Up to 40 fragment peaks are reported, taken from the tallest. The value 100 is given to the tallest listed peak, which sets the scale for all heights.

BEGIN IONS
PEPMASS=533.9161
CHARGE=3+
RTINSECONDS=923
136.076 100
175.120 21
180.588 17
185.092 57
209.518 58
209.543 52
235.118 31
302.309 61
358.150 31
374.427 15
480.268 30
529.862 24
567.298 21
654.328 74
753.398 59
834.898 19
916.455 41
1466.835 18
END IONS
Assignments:
175.120 y1
480.268 y4
567.298 y5
654.328 y6
753.398 y7
916.455 y8
185.092 a2
235.118 internal-PH
358.150 internal-YGH
136.076 Imm-Y
Leading candidate: DPNYGHYVSSPHAR
Estimated probability: 0.90
Calculated mass: 1598.7226 Da
Intensity explained: 64%
Backbone bonds with an ion: 6 of 13
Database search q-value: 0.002
Measured neutral mass: 1598.726 Da

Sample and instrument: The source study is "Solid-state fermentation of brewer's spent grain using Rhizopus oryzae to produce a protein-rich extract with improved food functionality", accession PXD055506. Organisms in this study: Hordeum vulgare and Rhizopus arrhizus. Recorded for this sample: treatment: solid-state fermentation with Rhizopus oryzae; material: brewer's spent grain. The proteins had been digested by trypsin. Spectra were acquired by HCD fragmentation; the instrument was Q Exactive HF.